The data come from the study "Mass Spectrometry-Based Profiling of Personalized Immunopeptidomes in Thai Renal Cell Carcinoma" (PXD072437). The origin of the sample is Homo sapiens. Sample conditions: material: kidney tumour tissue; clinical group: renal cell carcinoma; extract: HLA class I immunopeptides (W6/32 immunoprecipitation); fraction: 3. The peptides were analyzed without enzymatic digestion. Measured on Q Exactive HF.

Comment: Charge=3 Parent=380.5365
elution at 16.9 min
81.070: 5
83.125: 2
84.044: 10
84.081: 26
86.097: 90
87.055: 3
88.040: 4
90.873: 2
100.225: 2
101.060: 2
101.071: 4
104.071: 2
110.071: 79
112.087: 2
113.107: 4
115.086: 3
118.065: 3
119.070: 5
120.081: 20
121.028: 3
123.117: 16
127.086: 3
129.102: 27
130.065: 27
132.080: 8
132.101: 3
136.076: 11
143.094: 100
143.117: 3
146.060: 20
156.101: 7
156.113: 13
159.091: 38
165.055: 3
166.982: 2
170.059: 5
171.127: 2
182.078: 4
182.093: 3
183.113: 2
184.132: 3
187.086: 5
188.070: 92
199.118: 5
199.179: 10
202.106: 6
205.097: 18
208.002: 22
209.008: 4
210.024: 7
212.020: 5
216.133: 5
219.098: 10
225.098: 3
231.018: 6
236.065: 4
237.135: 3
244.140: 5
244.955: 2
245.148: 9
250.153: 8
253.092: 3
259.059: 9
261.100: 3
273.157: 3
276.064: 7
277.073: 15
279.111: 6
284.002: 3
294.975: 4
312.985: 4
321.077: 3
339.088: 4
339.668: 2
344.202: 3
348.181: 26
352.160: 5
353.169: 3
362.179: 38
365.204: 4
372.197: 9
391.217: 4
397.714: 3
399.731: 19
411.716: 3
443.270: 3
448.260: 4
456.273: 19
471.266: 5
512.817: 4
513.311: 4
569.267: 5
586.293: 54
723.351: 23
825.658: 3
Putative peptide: RSQVDHVIW
Conf.: high
Calculated monoisotopic mass: 1138.5883 Da; Mass error: -0.6 ppm; Intensity explained: 36%; Backbone bonds with an ion: 7 of 8; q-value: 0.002; Order not fixed by the main ion series: R1-S2
Peak labels: y1 +W at 205.097, b2 +RS at 244.140, b3 +Q at 372.197, b4 +V at 471.266, b5 +D at 586.293, b6 +H at 723.351, b6++ at 362.179, b7++ +V at 411.716, y1-H2O at 187.086, b5-NH3 at 569.267, a3 at 344.202, a4 at 443.270, internal VDH at 352.160, Q-NH3 immonium at 84.044, L/I immonium at 86.097, D immonium at 88.040, Q immonium at 101.071, H immonium at 110.071, R-NH3 immonium at 112.087, W immonium at 159.091